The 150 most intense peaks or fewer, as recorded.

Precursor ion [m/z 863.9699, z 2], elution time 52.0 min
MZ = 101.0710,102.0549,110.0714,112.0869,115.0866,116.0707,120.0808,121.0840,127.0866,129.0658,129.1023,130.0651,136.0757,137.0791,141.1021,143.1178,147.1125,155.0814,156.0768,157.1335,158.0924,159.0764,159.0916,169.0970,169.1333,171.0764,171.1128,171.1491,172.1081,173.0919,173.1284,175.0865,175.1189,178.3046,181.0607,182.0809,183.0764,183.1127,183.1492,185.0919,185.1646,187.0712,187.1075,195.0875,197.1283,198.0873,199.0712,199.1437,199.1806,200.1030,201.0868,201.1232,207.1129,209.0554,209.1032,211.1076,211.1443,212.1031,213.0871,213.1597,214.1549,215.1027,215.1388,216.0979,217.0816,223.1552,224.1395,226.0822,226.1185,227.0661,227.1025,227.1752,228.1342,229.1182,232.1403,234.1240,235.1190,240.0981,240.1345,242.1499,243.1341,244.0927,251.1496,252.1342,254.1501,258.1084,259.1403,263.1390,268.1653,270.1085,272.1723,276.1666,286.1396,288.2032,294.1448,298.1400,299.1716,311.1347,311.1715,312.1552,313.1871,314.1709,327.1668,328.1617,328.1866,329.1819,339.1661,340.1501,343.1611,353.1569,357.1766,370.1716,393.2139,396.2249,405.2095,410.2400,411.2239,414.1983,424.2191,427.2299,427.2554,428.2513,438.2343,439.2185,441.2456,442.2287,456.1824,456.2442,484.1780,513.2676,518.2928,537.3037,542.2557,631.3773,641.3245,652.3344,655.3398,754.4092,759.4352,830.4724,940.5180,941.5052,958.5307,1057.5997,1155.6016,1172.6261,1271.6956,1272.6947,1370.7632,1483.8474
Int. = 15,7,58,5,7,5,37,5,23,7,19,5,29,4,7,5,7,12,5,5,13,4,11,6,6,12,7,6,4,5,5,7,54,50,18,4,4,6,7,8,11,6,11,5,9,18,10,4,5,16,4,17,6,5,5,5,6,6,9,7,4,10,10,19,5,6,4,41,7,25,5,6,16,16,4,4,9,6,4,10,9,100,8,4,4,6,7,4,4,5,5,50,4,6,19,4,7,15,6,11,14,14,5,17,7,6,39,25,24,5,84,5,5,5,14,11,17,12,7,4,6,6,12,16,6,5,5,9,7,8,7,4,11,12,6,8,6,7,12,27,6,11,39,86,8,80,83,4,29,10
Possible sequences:
  QDLVVDVQAQLIETR	0.99
Mods: none; Precursor error: -0.5 ppm; Bond coverage: 13 of 14; Neutral mass: 1725.925 Da; Stretches of unproven order: Q1-D2
Peak identities: a1 101.07, imm(E) 102.05, imm(R-NH3) 112.09, y1-NH3 158.09, internal VV-CO 171.15, internal QA-CO 172.11, y1 175.12, internal LV-CO 185.16, internal VD-CO 187.11, internal VV 199.14, internal LI-CO 199.18, internal QA 200.10, internal DL-CO 201.12, internal LV 213.16, internal QL-CO 214.15, internal VD 215.10, internal IE-CO 215.14, a2 216.10, b2-H2O 226.08, b2-NH3 227.07, internal LI 227.18, internal VQ 228.13, internal DL 229.12, internal QL 242.15, internal IE 243.13, b2 244.09, y2-NH3 259.14, y2 276.17, internal VQA 299.17, internal AQL 313.19, internal VVD 314.17, internal QAQ 328.16, internal DLV 328.19, a3 329.18, b3-H2O 339.17, b3-NH3 340.15, internal DVQ 343.16, b3 357.18, y3 405.21, internal DVQA 414.20, internal VQAQ 427.23, internal DLVV 427.26, a4 428.25, b4-H2O 438.23, b4-NH3 439.22, internal QAQL 441.25, internal VDVQ 442.23, b4 456.24, y4 518.29, b5-H2O 537.30, y5 631.38, b6-H2O 652.33, y6 759.44, y7 830.47, y8-H2O 940.52, y8-NH3 941.51, y8 958.53, y9 1057.60, y10-NH3 1155.60, y10 1172.63, y11 1271.70, y11 isotope 1272.69, y12 1370.76, y13 1483.85

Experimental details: Biological source: Scylla paramamosain. Label-free proteomics of mud crab gills to study responses to low (5 ppt) and high (33 ppt) salinity compared with 25 ppt control, after 6 hours and 10 days of exposure. Three individuals per group were sampled. Proteolytic enzyme: trypsin. Acquisition details: instrument Orbitrap Fusion Lumos, fragmentation HCD.